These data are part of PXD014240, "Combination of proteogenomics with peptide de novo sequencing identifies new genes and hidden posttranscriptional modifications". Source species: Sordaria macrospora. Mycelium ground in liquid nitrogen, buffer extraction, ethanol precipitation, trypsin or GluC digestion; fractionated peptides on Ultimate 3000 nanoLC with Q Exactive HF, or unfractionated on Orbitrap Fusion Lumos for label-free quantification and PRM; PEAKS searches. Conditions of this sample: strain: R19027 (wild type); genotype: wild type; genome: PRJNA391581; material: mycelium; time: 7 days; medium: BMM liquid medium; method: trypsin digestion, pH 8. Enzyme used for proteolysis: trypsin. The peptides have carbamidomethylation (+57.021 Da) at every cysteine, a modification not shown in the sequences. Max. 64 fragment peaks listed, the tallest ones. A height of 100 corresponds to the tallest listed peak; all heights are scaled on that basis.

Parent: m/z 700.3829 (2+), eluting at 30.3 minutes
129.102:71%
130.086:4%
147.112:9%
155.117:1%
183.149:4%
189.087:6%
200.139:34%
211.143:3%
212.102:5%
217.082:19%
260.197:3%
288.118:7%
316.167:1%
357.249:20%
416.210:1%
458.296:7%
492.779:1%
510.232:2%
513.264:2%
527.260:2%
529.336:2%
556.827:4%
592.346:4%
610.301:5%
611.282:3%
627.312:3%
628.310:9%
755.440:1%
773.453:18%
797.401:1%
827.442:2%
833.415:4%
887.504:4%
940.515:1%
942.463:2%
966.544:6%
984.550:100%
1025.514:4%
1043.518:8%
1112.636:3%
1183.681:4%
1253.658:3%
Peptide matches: {"SEAKPNPFATPLK": 0.99}
Modified residues: none; Formula: C64H102N16O19; Calculated monoisotopic mass: 1398.7507 Da; Precursor error: +0.4 ppm; Share of listed intensity explained: 95%; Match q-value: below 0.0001; Organism: Sordaria macrospora; Observed mass: 1398.751 Da; Order not fixed by the main ion series: S1-E2, P7-F8
Assignments:
  147.112 y1
  260.197 y2
  357.249 y3
  458.296 y4
  529.336 y5
  773.453 y7
  887.504 y8
  984.550 y9
  492.779 y9++
  1112.636 y10
  556.827 y10++
  1183.681 y11
  592.346 y11++
  217.082 b2
  288.118 b3
  416.210 b4
  513.264 b5
  627.312 b6
  942.463 b9
  1043.518 b10
  1253.658 b12
  129.102 y1-H2O
  130.086 y1-NH3
  755.440 y7-H2O
  966.544 y9-H2O
  1025.514 b10-H2O
  189.087 a2
  183.149 PL-CO internal
  200.139 AK internal
  211.143 PL internal
  212.102 PN internal
  316.167 PFA internal
  527.260 PNPFA internal
  628.310 PNPFAT internal